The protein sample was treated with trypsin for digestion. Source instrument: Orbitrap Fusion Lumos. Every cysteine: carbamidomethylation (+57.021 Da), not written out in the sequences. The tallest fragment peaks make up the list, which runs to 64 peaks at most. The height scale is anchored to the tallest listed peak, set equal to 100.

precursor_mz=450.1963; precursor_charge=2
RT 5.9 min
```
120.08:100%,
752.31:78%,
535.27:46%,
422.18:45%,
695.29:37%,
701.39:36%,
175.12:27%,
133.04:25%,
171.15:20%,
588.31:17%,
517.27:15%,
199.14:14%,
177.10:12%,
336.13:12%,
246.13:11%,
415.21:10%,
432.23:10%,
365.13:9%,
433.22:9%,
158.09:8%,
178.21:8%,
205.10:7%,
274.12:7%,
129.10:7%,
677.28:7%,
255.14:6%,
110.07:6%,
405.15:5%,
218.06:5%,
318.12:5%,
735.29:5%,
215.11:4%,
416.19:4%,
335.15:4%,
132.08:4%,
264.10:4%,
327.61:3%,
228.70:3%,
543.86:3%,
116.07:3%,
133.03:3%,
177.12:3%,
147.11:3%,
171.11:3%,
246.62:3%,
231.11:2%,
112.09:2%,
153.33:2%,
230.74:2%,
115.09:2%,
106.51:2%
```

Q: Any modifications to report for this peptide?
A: Nope.

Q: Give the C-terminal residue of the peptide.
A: That is arginine (R).

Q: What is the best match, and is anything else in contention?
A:
* FGCLSCR (high, 99%)

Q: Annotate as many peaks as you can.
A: [(120.08, "immonium F"), (752.31, "y6"), (535.27, "y4"), (422.18, "y3"), (695.29, "y5"), (175.12, "y1"), (133.04, "immonium C(cam)"), (177.10, "a2"), (365.13, "b3"), (158.09, "y1-NH3"), (205.10, "b2"), (677.28, "y5-H2O"), (405.15, "y3-NH3"), (218.06, "internal GC"), (318.12, "y2-NH3"), (735.29, "y6-NH3"), (335.15, "y2"), (112.09, "immonium R-NH3")]

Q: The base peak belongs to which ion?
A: You are looking at immonium F at m/z 120.08, which corresponds to the immonium ion of phenylalanine.

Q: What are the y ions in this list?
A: y1, y2, y3, y4, y5 and y6.